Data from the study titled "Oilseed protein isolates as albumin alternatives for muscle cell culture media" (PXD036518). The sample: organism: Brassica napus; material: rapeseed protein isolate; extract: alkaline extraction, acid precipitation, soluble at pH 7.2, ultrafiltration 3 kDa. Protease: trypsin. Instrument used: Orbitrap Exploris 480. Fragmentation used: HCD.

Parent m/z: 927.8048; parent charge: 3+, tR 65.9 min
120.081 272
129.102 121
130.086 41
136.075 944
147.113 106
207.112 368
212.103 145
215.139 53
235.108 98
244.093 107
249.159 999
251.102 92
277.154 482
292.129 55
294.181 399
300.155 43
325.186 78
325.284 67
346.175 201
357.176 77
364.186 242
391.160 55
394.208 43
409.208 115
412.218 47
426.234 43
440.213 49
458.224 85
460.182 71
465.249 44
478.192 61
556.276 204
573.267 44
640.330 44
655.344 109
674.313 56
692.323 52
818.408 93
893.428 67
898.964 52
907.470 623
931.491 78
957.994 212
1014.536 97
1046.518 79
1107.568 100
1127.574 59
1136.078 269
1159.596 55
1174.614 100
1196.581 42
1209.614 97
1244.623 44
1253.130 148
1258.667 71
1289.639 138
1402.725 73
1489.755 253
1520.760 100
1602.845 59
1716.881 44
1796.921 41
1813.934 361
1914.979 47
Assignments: {"imm. F": 120.081, "y1-H2O": 129.102, "y1-NH3": 130.086, "imm. Y": 136.075, "y1": 147.113, "int. SF-CO": 207.112, "int. PN": 212.103, "int. LT": 215.139, "int. SF": 235.108, "int. GGE": 244.093, "a2": 249.159, "int. YS": 251.102, "b2": 277.154, "int. SFG": 292.129, "y2": 294.181, "int. GEL": 300.155, "int. PNI": 325.186, "b3-H2O": 346.175, "int. GGEL": 357.176, "b3": 364.186, "int. FGGE": 391.160, "y3": 409.208, "int. PNIS": 412.218, "int. LTPN": 426.234, "y4": 556.276, "int. PNISID": 640.330, "y5": 655.344, "y6": 818.408, "y15-NH3++": 898.964, "y15++": 907.470, "y7": 931.491, "y16++": 957.994, "y17++": 1014.536, "y8": 1046.518, "y19++": 1107.568, "y20-NH3++": 1127.574, "y20++": 1136.078, "y9": 1174.614, "y21++": 1209.614, "b22++": 1244.623, "y22++": 1253.130, "y10": 1289.639, "y11": 1402.725, "y12": 1489.755, "y13": 1602.845, "y14": 1716.881, "y15-NH3": 1796.921, "y15": 1813.934, "y16": 1914.979}
Match: LYSFGGELTPNISIDKDLYVFDFK
Estimated confidence: 99%
Modified residues: none; Calculated monoisotopic mass: 2780.3949 Da; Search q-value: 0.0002; Neutral mass: 2780.393 Da